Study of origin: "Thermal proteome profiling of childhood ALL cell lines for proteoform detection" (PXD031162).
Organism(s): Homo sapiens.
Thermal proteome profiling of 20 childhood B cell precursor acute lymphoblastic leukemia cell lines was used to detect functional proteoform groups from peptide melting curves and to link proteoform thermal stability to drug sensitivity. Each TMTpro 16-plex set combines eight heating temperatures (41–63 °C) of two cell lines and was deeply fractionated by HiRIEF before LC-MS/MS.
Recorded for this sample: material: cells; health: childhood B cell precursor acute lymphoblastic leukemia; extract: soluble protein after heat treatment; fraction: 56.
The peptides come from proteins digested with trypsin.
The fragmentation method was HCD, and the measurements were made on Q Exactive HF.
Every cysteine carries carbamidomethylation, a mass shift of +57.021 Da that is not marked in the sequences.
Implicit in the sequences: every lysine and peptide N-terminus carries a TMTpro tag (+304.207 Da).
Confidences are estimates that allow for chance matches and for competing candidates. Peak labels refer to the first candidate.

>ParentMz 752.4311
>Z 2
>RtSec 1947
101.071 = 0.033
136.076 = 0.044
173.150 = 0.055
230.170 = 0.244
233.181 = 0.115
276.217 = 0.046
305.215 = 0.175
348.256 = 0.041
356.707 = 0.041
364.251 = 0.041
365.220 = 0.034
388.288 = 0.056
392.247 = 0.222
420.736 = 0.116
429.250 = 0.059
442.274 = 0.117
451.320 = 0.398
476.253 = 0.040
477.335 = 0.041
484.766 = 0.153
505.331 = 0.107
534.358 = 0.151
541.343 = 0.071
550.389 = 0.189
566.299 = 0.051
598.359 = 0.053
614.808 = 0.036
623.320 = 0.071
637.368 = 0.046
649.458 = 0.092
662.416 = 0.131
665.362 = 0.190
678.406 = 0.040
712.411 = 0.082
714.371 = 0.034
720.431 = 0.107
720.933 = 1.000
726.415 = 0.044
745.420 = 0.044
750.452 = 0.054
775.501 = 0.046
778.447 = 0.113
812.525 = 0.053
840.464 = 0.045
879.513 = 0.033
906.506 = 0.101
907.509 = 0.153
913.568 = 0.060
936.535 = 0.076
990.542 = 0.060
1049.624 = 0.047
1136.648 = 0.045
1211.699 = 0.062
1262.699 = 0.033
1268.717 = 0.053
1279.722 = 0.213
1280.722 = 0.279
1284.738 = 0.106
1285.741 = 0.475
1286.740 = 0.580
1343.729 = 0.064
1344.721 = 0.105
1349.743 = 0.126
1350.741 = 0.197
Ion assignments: y1+ = 451.320, y2+ = 598.359, y3+ = 726.415, b1+ = 392.247, b2+ = 505.331, b3+ = 665.362, b4+ = 778.447, b5+ = 906.506, y2-CH4SO+ = 534.358, y3-CH4SO+ = 662.416, y4-CH4SO+ = 775.501, a1+ = 364.251, a2+ = 477.335, a3+ = 637.368, a4+ = 750.452, precursor-CH4SO++ = 720.431, immonium Q = 101.071, tag ion = 305.215
Suggested sequence: SLCIQM(+15.99)K - 98%
Mods: oxidation on M6
Error: +2.0 ppm
Explained intensity: 26%
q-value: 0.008